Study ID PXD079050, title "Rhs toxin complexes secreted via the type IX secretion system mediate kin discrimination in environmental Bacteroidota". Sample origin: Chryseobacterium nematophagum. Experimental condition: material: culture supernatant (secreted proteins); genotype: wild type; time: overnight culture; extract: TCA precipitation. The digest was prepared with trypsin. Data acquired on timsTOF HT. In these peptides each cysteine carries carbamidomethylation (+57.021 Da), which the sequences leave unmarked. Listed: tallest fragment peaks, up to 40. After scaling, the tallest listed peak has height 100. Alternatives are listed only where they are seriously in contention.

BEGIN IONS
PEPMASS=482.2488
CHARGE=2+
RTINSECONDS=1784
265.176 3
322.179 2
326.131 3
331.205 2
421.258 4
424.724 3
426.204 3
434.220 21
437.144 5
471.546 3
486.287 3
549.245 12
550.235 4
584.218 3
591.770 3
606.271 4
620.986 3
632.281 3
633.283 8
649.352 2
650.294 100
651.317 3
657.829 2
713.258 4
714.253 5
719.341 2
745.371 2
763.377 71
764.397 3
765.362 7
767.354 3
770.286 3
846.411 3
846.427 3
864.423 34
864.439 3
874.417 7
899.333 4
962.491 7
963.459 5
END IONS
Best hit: VTITDMAGR
Confidence: high, 99%
Next best: none in contention
Modified residues: none
Calculated monoisotopic mass: 962.4855 Da
Precursor mass error: -2.6 ppm
Explained intensity: 68%
Bond coverage: 5 of 8
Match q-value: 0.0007
Precursor neutral mass: 962.483 Da
Ion assignments: 434.220: y4 | 549.245: y5 | 632.281: y6-H2O | 650.294: y6 | 745.371: y7-H2O | 763.377: y7 | 846.411: y8-H2O | 864.423: y8